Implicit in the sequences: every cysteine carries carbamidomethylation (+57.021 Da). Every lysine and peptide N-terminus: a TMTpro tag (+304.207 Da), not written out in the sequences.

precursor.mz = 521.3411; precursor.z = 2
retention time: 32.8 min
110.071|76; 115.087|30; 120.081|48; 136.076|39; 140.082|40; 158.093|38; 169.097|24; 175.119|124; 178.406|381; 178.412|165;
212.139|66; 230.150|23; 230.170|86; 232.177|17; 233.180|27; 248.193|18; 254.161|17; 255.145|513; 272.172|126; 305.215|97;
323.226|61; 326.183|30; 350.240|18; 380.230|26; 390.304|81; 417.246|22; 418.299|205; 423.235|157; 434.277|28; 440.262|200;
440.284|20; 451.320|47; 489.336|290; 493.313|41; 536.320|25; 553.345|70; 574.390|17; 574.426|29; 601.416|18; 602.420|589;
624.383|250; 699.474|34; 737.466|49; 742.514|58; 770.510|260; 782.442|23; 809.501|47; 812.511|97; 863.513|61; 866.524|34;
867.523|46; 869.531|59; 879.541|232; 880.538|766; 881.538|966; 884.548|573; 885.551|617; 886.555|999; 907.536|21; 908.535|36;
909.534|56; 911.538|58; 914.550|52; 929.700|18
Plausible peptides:
1. IALPAPR, 99%
Modifications: only the fixed ones
Theoretical neutral mass: 1040.6667 Da
Precursor error: +0.9 ppm
Bonds covered: 6 of 6
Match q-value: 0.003
Source protein: E3 ubiquitin-protein ligase HUWE1 (HUWE1, Q7Z6Z7)
Residues: 1895-1901
Protein's organism: Homo sapiens
Neutral mass: 1040.668 Da
Residues whose order the peaks leave open: none
Annotation:
* 175.119 = y1
* 272.172 = y2
* 440.262 = y4
* 553.345 = y5
* 624.383 = y6
* 418.299 = b1
* 489.336 = b2
* 602.420 = b3
* 699.474 = b4
* 770.510 = b5
* 158.093 = y1-NH3
* 254.161 = y2-H2O
* 255.145 = y2-NH3
* 326.183 = y3-NH3
* 423.235 = y4-NH3
* 536.320 = y5-NH3
* 390.304 = a1
* 574.426 = a3
* 742.514 = a5
* 305.215 = intact tag

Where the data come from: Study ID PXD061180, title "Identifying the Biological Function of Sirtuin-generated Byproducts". Sample origin: Homo sapiens. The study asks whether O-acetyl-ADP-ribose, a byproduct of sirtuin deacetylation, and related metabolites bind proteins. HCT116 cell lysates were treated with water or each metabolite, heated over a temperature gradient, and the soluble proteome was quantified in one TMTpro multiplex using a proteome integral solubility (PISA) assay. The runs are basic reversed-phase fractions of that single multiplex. Recorded for this sample: strain: HCT116; material: cell lysate; extract: soluble fraction after 48-58 °C heat gradient; multiplexed treatments: water control, O-acetyl-ADP-ribose, ADP-ribose, nicotinamide, NAD, AMP (1 mM each). Proteins were subjected to digestion with trypsin. Mass spectrometer: Orbitrap Fusion Lumos. Fragmentation method: HCD.